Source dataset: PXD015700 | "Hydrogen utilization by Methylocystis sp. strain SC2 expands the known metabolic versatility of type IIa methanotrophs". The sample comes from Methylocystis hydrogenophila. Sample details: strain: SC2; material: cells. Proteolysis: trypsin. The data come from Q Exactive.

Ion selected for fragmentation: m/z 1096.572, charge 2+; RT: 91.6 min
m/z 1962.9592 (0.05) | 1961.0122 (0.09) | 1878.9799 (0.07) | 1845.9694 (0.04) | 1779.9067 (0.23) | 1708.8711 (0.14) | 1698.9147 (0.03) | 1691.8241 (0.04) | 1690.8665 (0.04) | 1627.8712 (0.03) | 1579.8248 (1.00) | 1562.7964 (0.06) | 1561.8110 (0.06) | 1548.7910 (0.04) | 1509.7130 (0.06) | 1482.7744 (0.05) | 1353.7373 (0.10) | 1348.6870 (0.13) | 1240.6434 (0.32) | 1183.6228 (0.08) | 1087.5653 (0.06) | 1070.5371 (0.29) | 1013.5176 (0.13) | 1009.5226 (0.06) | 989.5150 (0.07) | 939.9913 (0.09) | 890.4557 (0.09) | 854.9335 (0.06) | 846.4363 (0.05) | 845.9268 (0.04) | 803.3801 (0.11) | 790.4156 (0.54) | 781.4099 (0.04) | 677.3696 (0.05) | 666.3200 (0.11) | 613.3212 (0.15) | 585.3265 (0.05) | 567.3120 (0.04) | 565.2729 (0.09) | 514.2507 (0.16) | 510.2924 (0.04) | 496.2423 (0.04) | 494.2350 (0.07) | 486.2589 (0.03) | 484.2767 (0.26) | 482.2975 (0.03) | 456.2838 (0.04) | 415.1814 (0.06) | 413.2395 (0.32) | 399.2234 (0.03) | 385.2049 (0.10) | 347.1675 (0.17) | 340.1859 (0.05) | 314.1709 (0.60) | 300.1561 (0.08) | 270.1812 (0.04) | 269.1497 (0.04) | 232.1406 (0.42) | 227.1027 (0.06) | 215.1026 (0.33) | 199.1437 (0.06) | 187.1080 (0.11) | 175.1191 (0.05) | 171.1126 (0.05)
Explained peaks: 1579.8248 y15 | 314.1709 b3 | 790.4156 y15 2+ | 232.1406 y2 | 215.1026 b2 | 1240.6434 y12 | 413.2395 b4 | 1070.5371 y10 | 484.2767 b5 | 1779.9067 y17 | 347.1675 y3 | 613.3212 b6 | 1708.8711 y16 | 1013.5176 y9 | 803.3801 y7 | 187.1080 a2 | 666.3200 y6 | 1353.7373 y13 | 939.9913 y18 2+ | 1961.0122 b19 | 565.2729 y5 | 890.4557 y17 2+ | 1183.6228 y11 | 300.1561 VAE internal | 989.5150 y19 2+ | 1878.9799 y18 | 494.2350 y4 | 1009.5226 b10 | 854.9335 y16 2+ | 1562.7964 y15-NH3 | 1087.5653 prec-H2O 2+ | 199.1437 VV internal | 227.1027 EP internal | 1561.8110 y15-H2O | 175.1191 y1 | 585.3265 a6 | 1482.7744 y14 | 677.3696 y13 2+ | 171.1126 VA internal | 340.1859 PEL internal | 1845.9694 b18 | 845.9268 y16-H2O 2+ | 1690.8665 y16-H2O | 781.4099 y15-H2O 2+ | 1691.8241 y16-NH3 | 456.2838 a5 | 270.1812 VVA internal | 510.2924 PELGL internal | 567.3120 PELGLG internal | 399.2234 VVAE internal | 1698.9147 b17 | 1627.8712 b16
Putative peptide: DVVVAEPELGLGPLHTAFDGR
Confidence: almost certain
PTMs: none | Monoisotopic mass: 2191.1273 Da | Backbone bonds with an ion: 18 of 20 | Protein: Nitrous-oxide reductase (nosZ, A0A9W6GZE9) | Location: 372-392 | Neutral mass: 2191.129 Da